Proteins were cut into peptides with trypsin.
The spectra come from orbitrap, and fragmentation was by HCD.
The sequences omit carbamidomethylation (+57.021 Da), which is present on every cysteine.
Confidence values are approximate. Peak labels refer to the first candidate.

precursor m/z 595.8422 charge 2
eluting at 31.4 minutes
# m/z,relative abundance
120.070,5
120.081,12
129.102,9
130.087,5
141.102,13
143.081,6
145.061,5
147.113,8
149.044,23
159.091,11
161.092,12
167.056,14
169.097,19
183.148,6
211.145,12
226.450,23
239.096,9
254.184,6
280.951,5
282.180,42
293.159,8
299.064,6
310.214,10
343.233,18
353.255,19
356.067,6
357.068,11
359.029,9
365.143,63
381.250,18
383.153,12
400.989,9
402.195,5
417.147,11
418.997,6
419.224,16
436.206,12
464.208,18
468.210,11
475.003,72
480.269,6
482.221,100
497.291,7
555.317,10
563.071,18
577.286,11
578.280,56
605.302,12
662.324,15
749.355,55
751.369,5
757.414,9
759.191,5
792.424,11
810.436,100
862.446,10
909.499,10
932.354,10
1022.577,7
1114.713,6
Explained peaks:
  147.113 y1
  343.233 y3
  555.317 y5
  810.436 y8
  909.499 y9
  1022.577 y10
  169.097 b2
  282.180 b3
  381.250 b4
  129.102 y1-H2O
  130.087 y1-NH3
  792.424 y8-H2O
  141.102 a2
  254.184 a3
  353.255 a4
  310.214 internal-PLV
  468.210 internal-PGTPD
Peptide: APLVPGTPDPVK - very strong, 99%
Precursor error: -0.7 ppm
Cleavages seen: 6 of 11
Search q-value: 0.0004
Neutral mass: 1189.670 Da
Order not fixed by the main ion series: A1-P2, P5-T7, P8-D9, P10-V11